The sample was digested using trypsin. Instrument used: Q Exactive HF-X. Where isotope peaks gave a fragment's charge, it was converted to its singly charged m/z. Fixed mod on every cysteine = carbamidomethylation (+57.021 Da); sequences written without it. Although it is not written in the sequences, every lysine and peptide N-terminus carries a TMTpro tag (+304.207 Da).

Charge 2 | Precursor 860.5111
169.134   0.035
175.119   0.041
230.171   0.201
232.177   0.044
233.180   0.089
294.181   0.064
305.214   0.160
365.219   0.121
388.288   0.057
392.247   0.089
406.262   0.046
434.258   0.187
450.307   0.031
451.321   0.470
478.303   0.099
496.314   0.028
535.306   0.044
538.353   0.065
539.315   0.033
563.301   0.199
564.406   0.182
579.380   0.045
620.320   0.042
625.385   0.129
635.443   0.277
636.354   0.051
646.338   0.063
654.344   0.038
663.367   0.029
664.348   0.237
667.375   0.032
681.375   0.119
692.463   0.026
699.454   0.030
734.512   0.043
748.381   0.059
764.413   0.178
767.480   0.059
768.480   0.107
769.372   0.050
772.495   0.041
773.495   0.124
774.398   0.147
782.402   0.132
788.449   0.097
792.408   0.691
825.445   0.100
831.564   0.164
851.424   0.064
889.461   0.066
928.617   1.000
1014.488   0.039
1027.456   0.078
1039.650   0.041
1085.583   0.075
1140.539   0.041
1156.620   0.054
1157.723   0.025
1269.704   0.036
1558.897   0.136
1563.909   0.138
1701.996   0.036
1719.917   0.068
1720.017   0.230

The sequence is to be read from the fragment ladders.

With a charge of 2+, the precursor at m/z 860.5111 amounts to 1719.008 Da as a neutral molecule.

y series read C-terminus first; origin at water plus a proton (19.018):
y1 451.321: +432.303 = K(+304.21)
y2 564.406: +113.085 = L/I
y3 635.443: +71.037 = A
y4 734.512: +99.069 = V
y5 831.564: +97.052 = P
y6 928.617: +97.053 = P
y8 1157.723: +229.106 = perhaps Q + T (order unknown)
The gap from the last y ion to the whole peptide (MH+) is 562.29, which corresponds to possibly E + E, after taking off the terminal +304.21

b ladder, read from the N-terminal end, beginning with a proton (1.007):
b1 434.258: +433.251 = E with the terminal +304.21
b2 563.301: +129.043 = E
b3 664.348: +101.047 = T
b4 792.408: +128.060 = Q
b5 889.461: +97.053 = P
b7 1085.583: +196.122 = perhaps P + V (order unknown)
b8 1156.620: +71.037 = A
b9 1269.704: +113.084 = L/I
MH+ - H2O - last b ion: 432.30 = K(+304.21)

This spectrum was matched to EETQPPVALK, which has a computed mass of 1719.006 Da. These steps cannot tell L from I.

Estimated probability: 99%
Fragment ions: [(451.321, "y1 +K"), (564.406, "y2 +L"), (635.443, "y3 +A"), (734.512, "y4 +V"), (831.564, "y5 +P"), (928.617, "y6 +P"), (1157.723, "y8 +TQ"), (434.258, "b1 +E"), (563.301, "b2 +E"), (664.348, "b3 +T"), (792.408, "b4 +Q"), (889.461, "b5 +P"), (1085.583, "b7 +PV"), (1156.620, "b8 +A"), (1269.704, "b9 +L"), (1039.650, "y7-17"), (646.338, "b3-18"), (774.398, "b4-18"), (406.262, "a1"), (535.306, "a2"), (636.354, "a3"), (764.413, "a4"), (1720.017, "precursor"), (294.181, "internal PPV"), (365.219, "internal PPVA"), (478.303, "internal PPVAL"), (305.214, "cleaved tag")]